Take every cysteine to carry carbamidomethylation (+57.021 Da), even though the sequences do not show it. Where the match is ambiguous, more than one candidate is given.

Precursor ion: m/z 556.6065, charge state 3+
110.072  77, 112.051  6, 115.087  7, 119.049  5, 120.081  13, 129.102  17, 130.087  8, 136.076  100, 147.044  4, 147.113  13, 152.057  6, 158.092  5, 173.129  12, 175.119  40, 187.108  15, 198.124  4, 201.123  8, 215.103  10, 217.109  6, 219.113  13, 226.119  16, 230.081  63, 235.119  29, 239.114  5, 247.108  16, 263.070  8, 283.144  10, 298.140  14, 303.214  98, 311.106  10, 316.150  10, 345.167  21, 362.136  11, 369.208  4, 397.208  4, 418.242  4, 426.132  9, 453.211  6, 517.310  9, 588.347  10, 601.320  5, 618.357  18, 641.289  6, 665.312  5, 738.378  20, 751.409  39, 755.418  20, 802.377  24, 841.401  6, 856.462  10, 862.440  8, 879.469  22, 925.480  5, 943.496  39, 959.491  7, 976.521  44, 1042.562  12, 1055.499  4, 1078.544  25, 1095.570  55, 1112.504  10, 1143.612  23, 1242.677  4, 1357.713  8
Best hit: YM[Oxidation]DVTVSTHTVDKR, very strong
PTMs: oxidation on M2
Molecular formula: C70H114N20O25S
Mass error: -0.5 ppm
Precursor neutral mass: 1666.798 Da
Stretches of unproven order: Y1-M2
Annotation:
110.072	H immonium
136.076	Y immonium
158.092	y1-NH3
173.129	internal VT-CO
175.119	y1
187.108	internal VS
201.123	internal VT
215.103	internal DV
239.114	internal TH
247.108	b2-CH4SO
263.070	internal M[Oxidation]D
298.140	internal DVT-H2O
303.214	y2
311.106	b2
316.150	internal DVT
362.136	b3-CH4SO
369.208	y6-H2O^2
418.242	y3
426.132	b3
453.211	internal HTVD
517.310	y4
618.357	y5
755.418	y6
856.462	y7
925.480	y8-H2O
943.496	y8
1042.562	y9
1143.612	y10
1242.677	y11
1357.713	y12

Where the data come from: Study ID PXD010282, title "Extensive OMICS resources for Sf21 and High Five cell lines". Species listed for the study: Spodoptera frugiperda and Trichoplusia ni. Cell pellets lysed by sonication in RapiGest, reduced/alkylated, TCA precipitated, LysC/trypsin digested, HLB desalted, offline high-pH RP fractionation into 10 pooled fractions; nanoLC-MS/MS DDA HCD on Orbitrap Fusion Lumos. Sample conditions: strain: Sf21; material: cells; extract: tryptic peptides, high pH reversed-phase prefractionated; method: MaxQuant Andromeda peak list, HCD FTMS. Proteins were proteolysed with trypsin. These are deconvoluted peaks, so an ion of higher charge, the precursor included, can appear at its 1+ m/z.